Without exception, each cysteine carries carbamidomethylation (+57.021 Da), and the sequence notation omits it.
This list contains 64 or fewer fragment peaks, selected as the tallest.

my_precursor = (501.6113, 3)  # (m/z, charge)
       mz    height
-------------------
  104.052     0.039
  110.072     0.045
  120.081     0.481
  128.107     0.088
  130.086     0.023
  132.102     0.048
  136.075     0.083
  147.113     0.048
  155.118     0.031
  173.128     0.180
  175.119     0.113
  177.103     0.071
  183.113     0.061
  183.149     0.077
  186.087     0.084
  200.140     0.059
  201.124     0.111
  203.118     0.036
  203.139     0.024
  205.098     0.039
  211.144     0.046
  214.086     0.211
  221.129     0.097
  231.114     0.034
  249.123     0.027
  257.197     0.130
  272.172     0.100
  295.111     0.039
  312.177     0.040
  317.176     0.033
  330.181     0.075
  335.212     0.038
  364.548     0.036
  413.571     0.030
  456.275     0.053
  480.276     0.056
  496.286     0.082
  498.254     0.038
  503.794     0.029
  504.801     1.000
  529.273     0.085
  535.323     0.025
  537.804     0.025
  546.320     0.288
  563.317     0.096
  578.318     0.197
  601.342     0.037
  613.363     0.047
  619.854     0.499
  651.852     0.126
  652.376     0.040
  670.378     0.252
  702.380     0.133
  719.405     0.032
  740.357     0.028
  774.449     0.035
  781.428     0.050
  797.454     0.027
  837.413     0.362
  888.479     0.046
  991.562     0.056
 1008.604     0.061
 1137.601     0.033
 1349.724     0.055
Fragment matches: 104.052 = M immonium | 120.081 = F immonium | 173.128 = a2 | 175.119 = y1 | 183.113 = b2-18 | 183.149 = int(PL-28) | 201.124 = b2 | 211.144 = int(PL) | 221.129 = int(TF-28) | 231.114 = int(TF-18) | 249.123 = int(TF) | 272.172 = y2 | 295.111 = int(FM(ox)) | 330.181 = b3-18 | 335.212 = y5^2+ | 456.275 = y7^2+ | 480.276 = precursor-64^3+ | 496.286 = y8-17^2+ | 504.801 = y8^2+ | 546.320 = y9-64^2+ | 578.318 = y9^2+ | 619.854 = y10-64^2+ | 651.852 = y10^2+ | 670.378 = y11-64^2+ | 702.380 = y11^2+ | 781.428 = y6-17 | 991.562 = y8-17
First choice: VTFM(ox)PLEQLRPR (very high)
Monoisotopic mass: 1501.8075 Da | Precursor error: +3.0 ppm | Matched intensity: 66% | Species: Sordaria macrospora | Measured neutral mass: 1501.812 Da

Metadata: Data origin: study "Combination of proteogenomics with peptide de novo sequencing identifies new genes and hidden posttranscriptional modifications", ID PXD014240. The sample derives from Sordaria macrospora. Sample details: strain: R19027 (wild type); genotype: wild type; genome: PRJNA391581; material: mycelium; time: 7 days; medium: BMM liquid medium; method: trypsin digestion, pH 8. Enzymatic digestion was performed using trypsin.